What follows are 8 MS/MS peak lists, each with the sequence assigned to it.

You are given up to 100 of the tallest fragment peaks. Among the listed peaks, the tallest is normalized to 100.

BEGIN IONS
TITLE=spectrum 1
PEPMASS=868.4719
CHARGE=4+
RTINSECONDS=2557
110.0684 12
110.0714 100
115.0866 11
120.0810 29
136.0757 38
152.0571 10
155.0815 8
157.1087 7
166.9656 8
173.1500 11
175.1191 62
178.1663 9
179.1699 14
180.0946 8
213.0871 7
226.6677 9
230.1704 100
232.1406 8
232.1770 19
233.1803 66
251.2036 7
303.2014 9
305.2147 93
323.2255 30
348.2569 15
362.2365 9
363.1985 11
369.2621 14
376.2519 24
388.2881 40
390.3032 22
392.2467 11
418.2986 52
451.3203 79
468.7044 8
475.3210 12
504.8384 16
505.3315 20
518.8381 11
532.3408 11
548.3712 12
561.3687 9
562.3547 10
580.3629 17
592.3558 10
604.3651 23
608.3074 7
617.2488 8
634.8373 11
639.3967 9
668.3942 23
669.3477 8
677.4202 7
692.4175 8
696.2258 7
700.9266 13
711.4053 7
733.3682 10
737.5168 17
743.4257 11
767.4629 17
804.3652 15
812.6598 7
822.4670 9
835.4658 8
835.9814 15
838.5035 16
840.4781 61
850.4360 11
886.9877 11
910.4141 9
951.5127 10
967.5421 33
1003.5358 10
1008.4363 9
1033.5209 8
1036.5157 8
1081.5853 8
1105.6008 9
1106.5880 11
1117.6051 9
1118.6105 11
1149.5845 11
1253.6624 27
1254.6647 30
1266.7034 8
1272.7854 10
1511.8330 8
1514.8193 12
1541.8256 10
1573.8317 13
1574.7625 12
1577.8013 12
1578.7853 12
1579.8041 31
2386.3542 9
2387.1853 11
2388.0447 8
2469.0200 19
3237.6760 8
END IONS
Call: (tmtpro)-K(tmtpro)LGEM(ox)WNNTAADDK(tmtpro)QPYEK(tmtpro) 99%
Monoisotopic mass: 3469.8658 Da | Share of listed intensity explained: 22% | From protein: High mobility group protein B1 (HMGB1, P09429) | Order taken from the database: L2-E4, W6-T9, A10-D13, K14-Q15
Labelled peaks: 136.08 is imm(Y); 305.21 is tag ion; 369.26 is b1(2+); 451.32 is y1; 518.84 is b4(2+); 562.35 is y2-H2O; 580.36 is y2; 592.36 is b5(2+); 700.93 is y6(2+); 737.52 is b1; 743.43 is y3; 822.47 is y4-H2O; 840.48 is y4; 886.99 is y10(2+); 951.51 is y5-NH3

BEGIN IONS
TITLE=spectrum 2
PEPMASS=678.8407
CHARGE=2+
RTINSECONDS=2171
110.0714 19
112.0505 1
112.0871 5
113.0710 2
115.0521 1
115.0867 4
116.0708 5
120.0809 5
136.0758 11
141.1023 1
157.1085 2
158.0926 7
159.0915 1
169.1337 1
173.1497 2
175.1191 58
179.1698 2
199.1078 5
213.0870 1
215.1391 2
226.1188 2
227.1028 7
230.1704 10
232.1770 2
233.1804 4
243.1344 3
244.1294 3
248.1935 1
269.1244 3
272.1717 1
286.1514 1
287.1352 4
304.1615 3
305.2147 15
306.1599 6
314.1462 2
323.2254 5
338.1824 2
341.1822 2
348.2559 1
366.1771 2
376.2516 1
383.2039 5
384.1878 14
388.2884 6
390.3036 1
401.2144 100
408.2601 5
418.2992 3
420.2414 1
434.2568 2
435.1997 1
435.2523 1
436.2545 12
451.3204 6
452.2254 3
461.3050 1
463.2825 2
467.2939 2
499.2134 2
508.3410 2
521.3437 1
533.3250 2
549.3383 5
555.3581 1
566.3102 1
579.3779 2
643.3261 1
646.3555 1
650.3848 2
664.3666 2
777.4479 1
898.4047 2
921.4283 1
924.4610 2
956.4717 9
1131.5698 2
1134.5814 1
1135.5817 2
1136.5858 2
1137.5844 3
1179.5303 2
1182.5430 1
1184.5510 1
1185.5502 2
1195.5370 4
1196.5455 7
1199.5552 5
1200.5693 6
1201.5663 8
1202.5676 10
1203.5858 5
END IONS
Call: (tmtpro)-MIEYDPER 99%
Monoisotopic mass: 1355.6716 Da | Share of listed intensity explained: 59% | From protein: H/ACA ribonucleoprotein complex subunit DKC1 (DKC1, O60832) | Order taken from the database: E3-D5
Labelled peaks: 112.09 is imm(R-NH3); 136.08 is imm(Y); 157.11 is y1-H2O; 158.09 is y1-NH3; 175.12 is y1; 199.11 is internal-PE-CO; 213.09 is internal-DP; 215.14 is internal-IE-CO; 227.10 is internal-PE; 243.13 is internal-IE; 286.15 is y2-H2O; 287.14 is y2-NH3; 304.16 is y2; 305.21 is tag ion; 383.20 is y3-H2O; 384.19 is y3-NH3; 401.21 is y3; 408.26 is a1; 436.25 is b1; 499.21 is y4-NH3; 521.34 is a2; 549.34 is b2; 650.38 is a3; 921.43 is y7; 956.47 is b5

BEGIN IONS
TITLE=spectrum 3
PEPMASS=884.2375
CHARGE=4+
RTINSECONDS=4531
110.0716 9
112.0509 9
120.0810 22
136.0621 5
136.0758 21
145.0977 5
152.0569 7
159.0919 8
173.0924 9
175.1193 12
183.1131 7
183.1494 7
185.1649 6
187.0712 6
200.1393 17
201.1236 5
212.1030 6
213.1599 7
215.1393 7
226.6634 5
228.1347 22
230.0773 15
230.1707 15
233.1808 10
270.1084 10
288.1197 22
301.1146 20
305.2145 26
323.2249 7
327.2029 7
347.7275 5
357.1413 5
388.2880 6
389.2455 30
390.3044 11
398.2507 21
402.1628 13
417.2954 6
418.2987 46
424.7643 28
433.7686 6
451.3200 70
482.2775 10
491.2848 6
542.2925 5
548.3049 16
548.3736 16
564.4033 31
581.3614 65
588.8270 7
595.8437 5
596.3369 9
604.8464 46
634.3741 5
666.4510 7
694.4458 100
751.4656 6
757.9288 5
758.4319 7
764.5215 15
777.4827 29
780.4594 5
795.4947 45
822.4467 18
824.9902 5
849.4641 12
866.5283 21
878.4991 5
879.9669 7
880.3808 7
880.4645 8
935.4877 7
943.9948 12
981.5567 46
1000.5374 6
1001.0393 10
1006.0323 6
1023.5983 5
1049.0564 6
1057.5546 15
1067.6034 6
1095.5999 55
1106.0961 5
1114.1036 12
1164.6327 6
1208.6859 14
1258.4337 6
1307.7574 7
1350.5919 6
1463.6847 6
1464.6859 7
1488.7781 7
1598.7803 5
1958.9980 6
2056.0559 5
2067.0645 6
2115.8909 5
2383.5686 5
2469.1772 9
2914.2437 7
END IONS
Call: (tmtpro)-IYLTADNLVLNLQDESFTRGSDSLIK(tmtpro) 99%
Monoisotopic mass: 3532.9274 Da | Share of listed intensity explained: 66% | From protein: Prohibitin-2 (PHB2, Q99623) | Order taken from the database: S16-R19, G20-D22, S23-L24
Labelled peaks: 120.08 is imm(F); 136.08 is imm(Y); 145.10 is internal-TA-CO; 173.09 is internal-TA; 183.11 is internal-SL-H2O; 185.16 is internal-LV-CO; 187.07 is internal-AD; 200.14 is internal-NL-CO; 201.12 is internal-SL; 213.16 is internal-LV; 215.14 is internal-LT; 228.13 is internal-NL; 230.08 is internal-DN; 270.11 is internal-TAD-H2O; 288.12 is internal-TAD; 301.11 is internal-ADN; 305.21 is tag ion; 327.20 is internal-NLV; 390.30 is a1; 402.16 is internal-TADN; 418.30 is b1; 451.32 is y1; 564.40 is y2; 581.36 is b2; 666.45 is a3; 694.45 is b3; 757.93 is y11(2+); 758.43 is y11(2+)+i; 764.52 is y4; 777.48 is b4-H2O; 795.49 is b4; 822.45 is y12(2+); 866.53 is b5; 879.97 is y13(2+); 880.46 is y13(2+)+i; 935.49 is y14-NH3(2+); 943.99 is y14(2+); 981.56 is b6; 1000.54 is y15(2+); 1001.04 is y15(2+)+i; 1023.60 is y7; 1057.55 is y16(2+); 1067.60 is a7; 1095.60 is b7; 1114.10 is y17(2+); 1208.69 is b8; 1307.76 is b9

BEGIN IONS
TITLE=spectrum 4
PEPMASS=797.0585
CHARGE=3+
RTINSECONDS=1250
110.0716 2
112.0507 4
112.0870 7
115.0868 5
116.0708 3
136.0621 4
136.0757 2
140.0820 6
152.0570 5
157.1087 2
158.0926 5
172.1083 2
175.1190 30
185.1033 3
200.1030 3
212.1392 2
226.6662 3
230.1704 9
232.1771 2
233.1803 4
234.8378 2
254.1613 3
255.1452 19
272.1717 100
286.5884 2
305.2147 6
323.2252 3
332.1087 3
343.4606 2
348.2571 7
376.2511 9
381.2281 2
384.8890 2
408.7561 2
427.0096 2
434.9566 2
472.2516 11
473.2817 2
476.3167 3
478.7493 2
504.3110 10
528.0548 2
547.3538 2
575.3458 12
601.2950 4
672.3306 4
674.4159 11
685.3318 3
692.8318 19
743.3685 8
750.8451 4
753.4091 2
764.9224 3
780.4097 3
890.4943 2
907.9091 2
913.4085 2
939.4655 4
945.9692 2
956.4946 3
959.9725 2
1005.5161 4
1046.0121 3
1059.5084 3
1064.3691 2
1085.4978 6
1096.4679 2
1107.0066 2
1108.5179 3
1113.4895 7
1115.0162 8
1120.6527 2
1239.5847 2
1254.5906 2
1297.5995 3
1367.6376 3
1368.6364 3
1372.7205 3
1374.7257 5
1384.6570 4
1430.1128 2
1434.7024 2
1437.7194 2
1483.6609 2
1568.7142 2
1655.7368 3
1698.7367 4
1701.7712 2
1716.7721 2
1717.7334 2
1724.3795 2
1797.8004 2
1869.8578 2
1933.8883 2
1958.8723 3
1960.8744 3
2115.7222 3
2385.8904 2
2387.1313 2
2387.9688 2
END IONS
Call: (tmtpro)-AQAVSEDAGGNEGRAAEAEPR 99%
Monoisotopic mass: 2388.1590 Da | Share of listed intensity explained: 63% | From protein: Eukaryotic translation initiation factor 3 subunit B (EIF3B, P55884) | Order taken from the database: S5-E6, A8-E12, G13-R14, A18-E19
Labelled peaks: 112.09 is imm(R-NH3); 157.11 is y1-H2O; 158.09 is y1-NH3; 172.11 is internal-QA-CO; 175.12 is y1; 200.10 is internal-QA; 254.16 is y2-H2O; 255.15 is y2-NH3; 272.17 is y2; 305.21 is tag ion; 332.11 is internal-SED; 348.26 is a1; 376.25 is b1; 472.25 is y4; 476.32 is a2; 478.75 is y9(2+); 504.31 is b2; 547.35 is a3; 575.35 is b3; 601.30 is y5; 672.33 is y6; 674.42 is b4; 692.83 is y14(2+); 743.37 is y7; 890.49 is b6; 907.91 is y18(2+); 939.47 is y9-NH3; 956.49 is y9; 1005.52 is b7; 1059.51 is b19(2+); 1367.64 is y14-NH3; 1368.64 is y14-NH3+i; 1384.66 is y14; 1698.74 is y17-NH3; 1797.80 is y18-NH3

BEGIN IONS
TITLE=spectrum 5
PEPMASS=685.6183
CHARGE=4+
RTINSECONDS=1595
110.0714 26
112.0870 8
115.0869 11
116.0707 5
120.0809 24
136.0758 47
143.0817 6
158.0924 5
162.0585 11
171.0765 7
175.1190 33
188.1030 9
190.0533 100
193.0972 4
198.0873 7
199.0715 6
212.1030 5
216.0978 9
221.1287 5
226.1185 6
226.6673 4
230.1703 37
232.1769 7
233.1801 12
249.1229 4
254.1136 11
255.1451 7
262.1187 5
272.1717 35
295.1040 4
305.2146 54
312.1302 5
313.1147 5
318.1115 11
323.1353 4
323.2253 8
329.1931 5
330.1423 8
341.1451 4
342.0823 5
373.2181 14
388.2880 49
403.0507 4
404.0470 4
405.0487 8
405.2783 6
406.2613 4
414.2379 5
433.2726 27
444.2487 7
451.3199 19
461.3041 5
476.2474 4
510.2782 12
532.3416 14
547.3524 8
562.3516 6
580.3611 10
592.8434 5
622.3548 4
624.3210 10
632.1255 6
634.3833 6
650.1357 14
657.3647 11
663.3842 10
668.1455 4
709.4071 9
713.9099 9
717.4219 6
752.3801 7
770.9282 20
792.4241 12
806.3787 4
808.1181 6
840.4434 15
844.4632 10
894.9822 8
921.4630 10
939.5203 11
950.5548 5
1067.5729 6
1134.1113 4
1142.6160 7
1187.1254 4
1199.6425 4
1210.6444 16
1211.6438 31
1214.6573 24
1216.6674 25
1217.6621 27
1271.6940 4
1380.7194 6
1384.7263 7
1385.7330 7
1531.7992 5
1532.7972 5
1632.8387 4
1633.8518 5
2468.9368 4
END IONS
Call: (ac)-M(ox)QSNK(tmtpro)TFNLEK(tmtpro)QNHTPR 99%
Monoisotopic mass: 2738.4419 Da | Share of listed intensity explained: 40% | From protein: Non-POU domain-containing octamer-binding protein (NONO, Q15233) | Order taken from the database: S3-K5
Labelled peaks: 110.07 is imm(H); 112.09 is imm(R-NH3); 120.08 is imm(F); 158.09 is y1-NH3; 162.06 is a1; 175.12 is y1; 190.05 is b1; 254.11 is b2-CH4SO; 255.15 is y2-NH3; 272.17 is y2; 305.21 is tag ion; 312.13 is internal-QSN-H2O; 318.11 is b2; 330.14 is internal-QSN; 341.15 is b3-CH4SO; 373.22 is y3; 476.25 is b5(2+); 510.28 is y4; 592.84 is y7(2+); 624.32 is y5; 634.38 is internal-SNK(tmtpro); 657.36 is y8(2+); 713.91 is y9(2+); 752.38 is y6; 770.93 is y10(2+); 808.12 is y15(3+); 844.46 is y11(2+); 894.98 is y12(2+)

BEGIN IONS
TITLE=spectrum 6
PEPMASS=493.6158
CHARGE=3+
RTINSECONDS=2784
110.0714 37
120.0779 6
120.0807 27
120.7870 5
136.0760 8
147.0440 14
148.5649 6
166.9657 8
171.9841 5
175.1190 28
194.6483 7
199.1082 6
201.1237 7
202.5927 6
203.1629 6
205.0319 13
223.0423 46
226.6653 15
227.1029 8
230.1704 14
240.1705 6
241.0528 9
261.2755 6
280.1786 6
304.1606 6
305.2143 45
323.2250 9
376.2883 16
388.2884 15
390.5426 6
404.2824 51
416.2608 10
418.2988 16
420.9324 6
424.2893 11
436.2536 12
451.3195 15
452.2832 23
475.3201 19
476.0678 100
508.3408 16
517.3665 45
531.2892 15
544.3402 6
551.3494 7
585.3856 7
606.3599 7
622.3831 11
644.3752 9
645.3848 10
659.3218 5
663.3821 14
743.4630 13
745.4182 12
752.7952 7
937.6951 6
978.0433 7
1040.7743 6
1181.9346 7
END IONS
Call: (tmtpro)-IGMGATLDIQR 90%
Monoisotopic mass: 1477.8247 Da | Share of listed intensity explained: 20% | From protein: Ubiquitin-associated domain-containing protein 2 (UBAC2, Q8NBM4) | Order taken from the database: I9-Q10
Labelled peaks: 175.12 is y1; 305.21 is tag ion; 416.26 is y3; 418.30 is b1; 475.32 is b2; 531.29 is y4; 606.36 is b3; 644.38 is y5; 663.38 is b4; 745.42 is y6

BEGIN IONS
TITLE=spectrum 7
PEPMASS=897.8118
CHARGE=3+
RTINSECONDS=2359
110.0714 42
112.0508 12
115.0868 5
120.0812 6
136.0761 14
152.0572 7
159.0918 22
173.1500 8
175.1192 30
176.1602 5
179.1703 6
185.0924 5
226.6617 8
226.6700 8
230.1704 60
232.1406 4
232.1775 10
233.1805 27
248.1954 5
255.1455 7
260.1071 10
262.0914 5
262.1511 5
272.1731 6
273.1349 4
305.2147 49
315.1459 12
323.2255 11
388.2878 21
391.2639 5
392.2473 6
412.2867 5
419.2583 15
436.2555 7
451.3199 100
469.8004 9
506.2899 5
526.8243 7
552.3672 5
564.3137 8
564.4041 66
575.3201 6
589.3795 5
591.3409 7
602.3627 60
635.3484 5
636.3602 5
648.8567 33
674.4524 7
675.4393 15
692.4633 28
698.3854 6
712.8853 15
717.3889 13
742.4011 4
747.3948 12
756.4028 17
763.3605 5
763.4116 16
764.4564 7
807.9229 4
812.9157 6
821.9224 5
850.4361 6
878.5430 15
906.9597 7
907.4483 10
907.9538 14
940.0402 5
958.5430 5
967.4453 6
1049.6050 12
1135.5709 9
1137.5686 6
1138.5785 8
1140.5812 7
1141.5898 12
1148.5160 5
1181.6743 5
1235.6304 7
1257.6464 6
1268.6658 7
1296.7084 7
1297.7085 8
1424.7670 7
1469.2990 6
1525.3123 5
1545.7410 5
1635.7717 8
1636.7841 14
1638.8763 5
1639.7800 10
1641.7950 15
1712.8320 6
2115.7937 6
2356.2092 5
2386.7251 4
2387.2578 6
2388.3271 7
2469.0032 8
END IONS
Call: (tmtpro)-NK(tmtpro)SNEDQSMGNWQIK(tmtpro) 99%
Monoisotopic mass: 2690.4268 Da | Share of listed intensity explained: 41% | From protein: Prelamin-A/C (LMNA, P02545) | Order taken from the database: K2-S3
Labelled peaks: 159.09 is imm(W); 305.21 is tag ion; 391.26 is a1; 419.26 is b1; 451.32 is y1; 469.80 is b3(2+); 526.82 is b4(2+); 564.40 is y2; 591.34 is b5(2+); 648.86 is b6(2+); 674.45 is y3-H2O; 675.44 is y3-NH3; 692.46 is y3; 712.89 is b7(2+); 747.39 is b8-H2O(2+); 756.40 is b8(2+); 812.92 is b9-H2O(2+); 821.92 is b9(2+); 850.44 is b10(2+); 878.54 is y4; 907.45 is b11(2+); 907.95 is b11(2+)+i; 1049.61 is y6; 1181.67 is b5; 1296.71 is b6; 1297.71 is b6+i; 1424.77 is b7

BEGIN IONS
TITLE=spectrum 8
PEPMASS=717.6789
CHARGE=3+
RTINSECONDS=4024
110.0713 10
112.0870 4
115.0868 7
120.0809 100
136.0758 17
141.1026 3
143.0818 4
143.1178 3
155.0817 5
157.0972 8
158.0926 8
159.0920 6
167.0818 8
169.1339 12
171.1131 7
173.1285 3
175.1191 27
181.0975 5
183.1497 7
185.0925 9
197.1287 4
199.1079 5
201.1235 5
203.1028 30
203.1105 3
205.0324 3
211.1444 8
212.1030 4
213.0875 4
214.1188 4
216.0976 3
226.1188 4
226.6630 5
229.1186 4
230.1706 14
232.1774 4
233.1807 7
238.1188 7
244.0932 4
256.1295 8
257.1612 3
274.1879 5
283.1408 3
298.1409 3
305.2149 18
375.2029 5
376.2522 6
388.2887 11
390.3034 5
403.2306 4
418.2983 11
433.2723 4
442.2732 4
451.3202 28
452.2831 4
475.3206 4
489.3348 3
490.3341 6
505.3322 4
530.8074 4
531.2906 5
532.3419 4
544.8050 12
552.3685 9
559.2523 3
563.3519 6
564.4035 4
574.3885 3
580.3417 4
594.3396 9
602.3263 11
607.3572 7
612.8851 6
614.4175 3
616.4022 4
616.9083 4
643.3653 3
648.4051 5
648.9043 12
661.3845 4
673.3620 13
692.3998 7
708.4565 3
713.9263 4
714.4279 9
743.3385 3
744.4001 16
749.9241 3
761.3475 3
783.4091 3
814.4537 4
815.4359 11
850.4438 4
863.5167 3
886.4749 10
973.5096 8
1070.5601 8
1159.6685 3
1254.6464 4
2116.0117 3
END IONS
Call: (ac)-MFPTGFSSPSPSAAAAAQEVR 99%
Monoisotopic mass: 2150.0103 Da | Share of listed intensity explained: 34% | From protein: Isoform 2 of Cullin-4B (CUL4B, Q13620-1) | Order taken from the database: M1-S8, P9-S10
Labelled peaks: 112.09 is imm(R-NH3); 120.08 is imm(F); 158.09 is y1-NH3; 175.12 is y1; 214.12 is internal-AAA; 238.12 is internal-PTG-H2O; 256.13 is internal-PTG; 257.16 is y2-NH3; 274.19 is y2; 403.23 is y3; 531.29 is y4; 602.33 is y5; 673.36 is y6; 744.40 is y7; 815.44 is y8; 886.47 is y9; 973.51 is y10; 1070.56 is y11; 1254.65 is y13

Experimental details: Taxonomy: Homo sapiens. Digestion of the proteins employed trypsin. Spectra were acquired by HCD fragmentation; the instrument was Orbitrap Exploris 480.